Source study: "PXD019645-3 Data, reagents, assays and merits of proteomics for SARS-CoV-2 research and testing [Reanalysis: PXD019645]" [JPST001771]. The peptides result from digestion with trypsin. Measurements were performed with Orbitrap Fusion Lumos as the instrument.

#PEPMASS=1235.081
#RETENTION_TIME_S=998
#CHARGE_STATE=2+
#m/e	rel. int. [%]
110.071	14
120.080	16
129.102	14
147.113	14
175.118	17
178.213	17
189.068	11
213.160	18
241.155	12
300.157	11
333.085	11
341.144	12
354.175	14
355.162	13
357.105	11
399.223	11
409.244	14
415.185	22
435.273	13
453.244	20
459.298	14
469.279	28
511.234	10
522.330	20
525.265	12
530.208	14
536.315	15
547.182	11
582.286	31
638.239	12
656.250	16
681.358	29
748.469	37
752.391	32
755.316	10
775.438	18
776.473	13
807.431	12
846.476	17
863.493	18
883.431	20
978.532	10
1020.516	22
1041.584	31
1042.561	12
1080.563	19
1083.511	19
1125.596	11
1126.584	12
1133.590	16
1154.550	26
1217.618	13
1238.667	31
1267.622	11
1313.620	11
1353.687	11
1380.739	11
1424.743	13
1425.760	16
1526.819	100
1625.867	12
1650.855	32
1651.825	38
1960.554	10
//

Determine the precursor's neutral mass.
It comes to 2468.147 Da, via (m/z − 1.00728) × 2.

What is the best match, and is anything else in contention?
GMGQTETNPEADLFDDVITFIR
Conf.: high

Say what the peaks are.
mz,ion
748.47,y6
1650.86,y14
1238.67,y10
863.49,y7
846.48,y7-NH3
175.12,y1
120.08,immonium F
536.32,y4
1424.74,y12
435.27,y3
341.14,internal-NPE
189.07,b2
1353.69,y11
1125.60,y9
978.53,y8